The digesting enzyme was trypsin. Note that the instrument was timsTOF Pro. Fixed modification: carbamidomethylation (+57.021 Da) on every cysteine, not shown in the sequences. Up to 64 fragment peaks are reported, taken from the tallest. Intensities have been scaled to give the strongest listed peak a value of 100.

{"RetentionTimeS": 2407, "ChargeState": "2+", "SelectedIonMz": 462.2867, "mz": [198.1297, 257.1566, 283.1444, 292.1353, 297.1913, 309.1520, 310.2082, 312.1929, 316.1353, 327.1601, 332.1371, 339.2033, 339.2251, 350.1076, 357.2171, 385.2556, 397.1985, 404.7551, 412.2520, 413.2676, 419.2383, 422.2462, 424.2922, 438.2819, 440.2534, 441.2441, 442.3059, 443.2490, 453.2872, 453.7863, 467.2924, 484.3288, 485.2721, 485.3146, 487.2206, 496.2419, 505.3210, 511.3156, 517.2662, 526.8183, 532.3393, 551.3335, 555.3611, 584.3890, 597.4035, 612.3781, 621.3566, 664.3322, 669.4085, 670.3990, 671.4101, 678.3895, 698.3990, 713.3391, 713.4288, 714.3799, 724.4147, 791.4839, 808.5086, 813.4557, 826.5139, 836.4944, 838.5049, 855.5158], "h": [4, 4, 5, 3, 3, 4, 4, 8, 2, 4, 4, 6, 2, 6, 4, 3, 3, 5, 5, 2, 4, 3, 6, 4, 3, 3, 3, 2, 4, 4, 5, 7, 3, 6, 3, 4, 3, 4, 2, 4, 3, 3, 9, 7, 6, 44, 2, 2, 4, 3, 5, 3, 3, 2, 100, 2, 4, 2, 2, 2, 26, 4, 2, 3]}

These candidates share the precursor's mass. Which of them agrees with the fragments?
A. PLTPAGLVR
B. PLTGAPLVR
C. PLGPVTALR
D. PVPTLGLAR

Answer: B (PLTGAPLVR). Compare the matched b and y ions: 5 for A, 8 for B, 3 for C and 1 for D.

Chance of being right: 99%
Labelled peaks: {"y2-NH3": 257.1566, "b3": 312.1929, "internal-GAPL": 339.2033, "y7²⁺": 357.2171, "y8-H2O²⁺": 404.7551, "a5": 412.2520, "b5-H2O": 422.2462, "b5": 440.2534, "precursor-H2O²⁺": 453.2872, "precursor-H2O²⁺ iso1": 453.7863, "y4-NH3": 467.2924, "y4": 484.3288, "y5": 555.3611, "y6": 612.3781, "y7": 713.4288, "y8-H2O": 808.5086, "y8": 826.5139}